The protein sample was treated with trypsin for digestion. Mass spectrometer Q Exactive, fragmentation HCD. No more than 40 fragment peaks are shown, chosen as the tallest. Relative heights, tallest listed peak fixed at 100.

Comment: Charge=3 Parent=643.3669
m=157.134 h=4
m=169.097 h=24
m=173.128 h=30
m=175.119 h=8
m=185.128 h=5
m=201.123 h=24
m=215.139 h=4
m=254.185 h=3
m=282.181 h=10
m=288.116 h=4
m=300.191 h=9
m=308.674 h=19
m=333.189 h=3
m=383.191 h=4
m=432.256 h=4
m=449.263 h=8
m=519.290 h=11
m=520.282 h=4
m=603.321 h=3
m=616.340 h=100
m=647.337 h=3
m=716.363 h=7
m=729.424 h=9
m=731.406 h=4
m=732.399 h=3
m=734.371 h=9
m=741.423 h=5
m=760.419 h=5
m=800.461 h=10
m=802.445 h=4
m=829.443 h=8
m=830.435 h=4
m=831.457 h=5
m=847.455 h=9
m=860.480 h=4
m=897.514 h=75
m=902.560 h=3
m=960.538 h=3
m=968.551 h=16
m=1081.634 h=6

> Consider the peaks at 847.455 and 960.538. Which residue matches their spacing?
Delta = 113.083; match: leucine or isoleucine (L/I) (residue mass 113.084).

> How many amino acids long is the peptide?
Length: 19 residues.

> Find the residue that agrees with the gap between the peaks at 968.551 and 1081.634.
The gap comes to 113.083. The residue that fits is leucine or isoleucine (L/I), residue mass 113.084.

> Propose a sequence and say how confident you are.
SLVFSEALLAPAIPSVSAR [almost certain, 99%]

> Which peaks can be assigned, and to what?
y6 (616.340), y9 (897.514), a2 (173.128), b2 (201.123), int. AP (169.097), y6^2 (308.674), y10 (968.551), y5 (519.290), b3-H2O (282.181), y8 (800.461), y7 (729.424), b3 (300.191), b8 (847.455), b7 (734.371), y9^2 (449.263), b8-H2O (829.443), y1 (175.119), b7-H2O (716.363), y11 (1081.634), y15^2 (741.423), int. AL (185.128), int. AL-CO (157.134), int. SEA (288.116), y4 (432.256), b9 (960.538), y3 (333.189)

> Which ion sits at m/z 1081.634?
m/z: 1081.634 | Ion: y11 | Description: the last 11 residues (LAPAIPSVSAR), charge 1+

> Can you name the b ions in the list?
b2, b3, b7, b8 and b9.

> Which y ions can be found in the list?
y1, y3, y4, y5, y6, y7, y8, y9, y10, y11 and y15.

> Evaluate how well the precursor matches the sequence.
The deviation from the calculated m/z of 643.3666 is +0.5 ppm.